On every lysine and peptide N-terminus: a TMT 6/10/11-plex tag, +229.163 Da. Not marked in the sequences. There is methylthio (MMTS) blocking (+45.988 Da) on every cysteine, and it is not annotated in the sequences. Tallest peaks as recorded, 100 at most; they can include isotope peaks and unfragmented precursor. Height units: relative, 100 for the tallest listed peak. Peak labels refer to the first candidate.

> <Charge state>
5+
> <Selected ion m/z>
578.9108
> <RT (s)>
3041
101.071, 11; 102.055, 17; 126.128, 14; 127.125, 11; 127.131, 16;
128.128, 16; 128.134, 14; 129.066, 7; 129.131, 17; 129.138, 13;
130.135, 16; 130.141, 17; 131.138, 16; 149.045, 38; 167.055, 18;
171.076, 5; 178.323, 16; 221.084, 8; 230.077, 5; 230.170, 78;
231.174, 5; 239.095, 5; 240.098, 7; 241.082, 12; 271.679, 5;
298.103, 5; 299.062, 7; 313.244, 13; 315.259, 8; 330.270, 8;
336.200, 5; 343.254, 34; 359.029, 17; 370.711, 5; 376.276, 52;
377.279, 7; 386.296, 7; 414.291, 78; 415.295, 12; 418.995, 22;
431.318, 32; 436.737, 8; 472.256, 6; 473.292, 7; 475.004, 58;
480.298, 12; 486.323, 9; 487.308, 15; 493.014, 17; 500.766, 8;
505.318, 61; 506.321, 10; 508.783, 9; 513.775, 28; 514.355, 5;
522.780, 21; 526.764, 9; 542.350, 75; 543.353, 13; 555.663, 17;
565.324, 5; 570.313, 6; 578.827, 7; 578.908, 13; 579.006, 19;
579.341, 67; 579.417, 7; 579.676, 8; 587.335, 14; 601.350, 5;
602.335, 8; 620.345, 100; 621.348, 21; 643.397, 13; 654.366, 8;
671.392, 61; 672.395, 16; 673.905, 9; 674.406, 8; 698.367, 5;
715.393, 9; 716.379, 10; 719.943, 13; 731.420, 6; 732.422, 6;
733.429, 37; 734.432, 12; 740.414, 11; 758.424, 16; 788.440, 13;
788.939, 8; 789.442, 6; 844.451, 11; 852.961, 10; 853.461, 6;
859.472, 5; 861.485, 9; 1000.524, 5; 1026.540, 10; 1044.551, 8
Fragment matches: nothing assigned
Ranking: unknown
Neutral mass: 2889.518 Da

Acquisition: This one is from Mus musculus. The sample: strain: C57BL/6J; material: quadriceps muscle; extract: TiO2 phosphopeptide enrichment (acetyl-lysine flow-through); sex: male; mixed groups: young, aged, aged + Corylin, pooled reference. The peptides come from proteins digested with trypsin. Spectra from Orbitrap Fusion Lumos.